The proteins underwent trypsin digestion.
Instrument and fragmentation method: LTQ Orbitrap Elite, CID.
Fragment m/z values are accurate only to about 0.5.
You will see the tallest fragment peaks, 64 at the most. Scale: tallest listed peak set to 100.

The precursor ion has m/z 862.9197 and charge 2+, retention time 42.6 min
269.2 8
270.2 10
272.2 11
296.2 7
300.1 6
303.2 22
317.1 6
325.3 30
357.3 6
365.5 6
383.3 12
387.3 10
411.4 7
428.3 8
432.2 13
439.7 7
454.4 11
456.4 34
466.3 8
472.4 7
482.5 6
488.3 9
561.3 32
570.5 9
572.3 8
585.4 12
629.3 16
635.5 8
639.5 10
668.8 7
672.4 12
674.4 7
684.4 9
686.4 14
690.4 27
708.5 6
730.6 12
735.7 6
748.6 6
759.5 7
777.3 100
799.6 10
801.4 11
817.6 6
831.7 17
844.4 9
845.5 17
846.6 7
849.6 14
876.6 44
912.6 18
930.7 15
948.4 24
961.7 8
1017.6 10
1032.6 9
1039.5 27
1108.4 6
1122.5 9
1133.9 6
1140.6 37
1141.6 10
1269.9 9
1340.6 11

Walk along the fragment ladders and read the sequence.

The neutral mass of the precursor (m/z 862.9197, 2+) is 1723.825 Da.

From the C-terminus, the y series, with water plus one proton (19.018) as its origin:
y2 303.2: +284.2 = perhaps F + H, or H + M(+15.99), or K/Q + R (order unknown)
y3 432.2: +129.0 = E
y4 561.3: +129.1 = E
y5 690.4: +129.1 = E
y6 777.3: +86.9 = S
y7 876.6: +99.3 = V
y8 1039.5: +162.9 = Y
y9 1140.6: +101.1 = T
y11 1340.6: +200.0 = perhaps A + E, or C + P, or L/I + S, or T + V (order unknown)
Last y -> MH+ (whole peptide): 384.2 = residues not identified by this step

With a proton (1.007) as the starting point, the b ladder from the N-terminus reads:
b? 272.2: +271.2 = perhaps D + R (order unknown)
b? 456.4: +184.2 = perhaps A + L/I, or P + S (order unknown)
b? 585.4: +129.0 = E
b? 686.4: +101.0 = T
b? 849.6: +163.2 = Y

Between the cleavages of b 272.2 and y 1340.6, by the precursor mass: 113.0 = L/I
Between the cleavages of b 456.4 and y 1340.6, by the precursor mass: 71.2 = A

What the steps support is {271.2}LAETYVSEEE{284.2}; they leave the rest open. Leu and Ile weigh the same, so both are written L.

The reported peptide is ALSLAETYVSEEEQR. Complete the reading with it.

271.2 = ALS (calculated 271.153)
284.2 = QR (calculated 284.160)
Total: 1723.826 Da calculated, 1723.825 Da from the precursor.

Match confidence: 0.99
Peaks accounted for: b3+ (272.2), y2+ (303.2), a4+ (357.3), a5+ (428.3), y3+ (432.2), b5+ (456.4), y4+ (561.3), b6+ (585.4), y10++ (635.5), b7+ (686.4), y5+ (690.4), y6-H2O+ (759.5), y6+ (777.3), b8+ (849.6), y7+ (876.6), b10-H2O+ (1017.6), y8+ (1039.5), y9-H2O+ (1122.5), y9+ (1140.6), y9+ isotope (1141.6), y11+ (1340.6)